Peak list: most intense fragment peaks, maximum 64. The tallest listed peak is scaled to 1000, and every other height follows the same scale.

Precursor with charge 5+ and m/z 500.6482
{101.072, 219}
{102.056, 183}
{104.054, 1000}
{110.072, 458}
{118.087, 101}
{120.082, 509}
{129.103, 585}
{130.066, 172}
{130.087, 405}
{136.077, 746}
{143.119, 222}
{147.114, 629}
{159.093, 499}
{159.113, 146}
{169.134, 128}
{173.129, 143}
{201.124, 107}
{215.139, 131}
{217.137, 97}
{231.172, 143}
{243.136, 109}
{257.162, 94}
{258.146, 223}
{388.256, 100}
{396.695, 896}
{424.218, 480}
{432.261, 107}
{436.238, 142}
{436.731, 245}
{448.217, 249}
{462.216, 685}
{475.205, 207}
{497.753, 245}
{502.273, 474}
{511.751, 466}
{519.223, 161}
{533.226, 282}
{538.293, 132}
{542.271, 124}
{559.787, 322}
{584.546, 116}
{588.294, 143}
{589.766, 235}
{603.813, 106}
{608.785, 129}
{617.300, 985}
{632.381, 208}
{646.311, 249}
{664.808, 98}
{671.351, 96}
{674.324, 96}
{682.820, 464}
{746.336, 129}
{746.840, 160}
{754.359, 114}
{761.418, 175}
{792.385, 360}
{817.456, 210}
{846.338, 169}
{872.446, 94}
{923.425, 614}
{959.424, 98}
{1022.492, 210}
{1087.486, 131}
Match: AHEHIFGMVLMN(+0.98)DWSARDIQK
Posterior probability: 0.99
Elemental formula: C110H167N31O32S2 | Calculated monoisotopic mass: 2498.1835 Da | Precursor error: +8.4 ppm | Share of listed intensity explained: 62% | Source protein: Fumarylacetoacetase (FAH, P16930) | Protein positions: 221-241 | Measured neutral mass: 2498.205 Da
Assigned peaks: 101.072 is immonium Q, 102.056 is immonium E, 104.054 is immonium M, 110.072 is immonium H, 120.082 is immonium F, 129.103 is y1-H2O+, 130.087 is y1-NH3+, 147.114 is y1+, 159.093 is immonium W, 257.162 is y2-H2O+, 258.146 is y2-NH3+, 388.256 is y3+, 396.695 is b7++, 462.216 is b8++, 475.205 is b4+, 502.273 is y8++, 511.751 is b9++, 559.787 is y9++, 588.294 is b5+, 608.785 is y10-NH3++, 617.300 is y10++, 682.820 is y11++, 792.385 is b7+, 817.456 is y7+, 923.425 is b8+, 1022.492 is b9+

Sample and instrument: In terms of species, the sample is from Homo sapiens. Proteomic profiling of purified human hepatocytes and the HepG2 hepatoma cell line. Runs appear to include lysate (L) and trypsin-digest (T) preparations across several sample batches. Experimental condition: method: Q Exactive, LC-MS/MS. The proteins had been digested by trypsin. Ion dissociation was performed by HCD.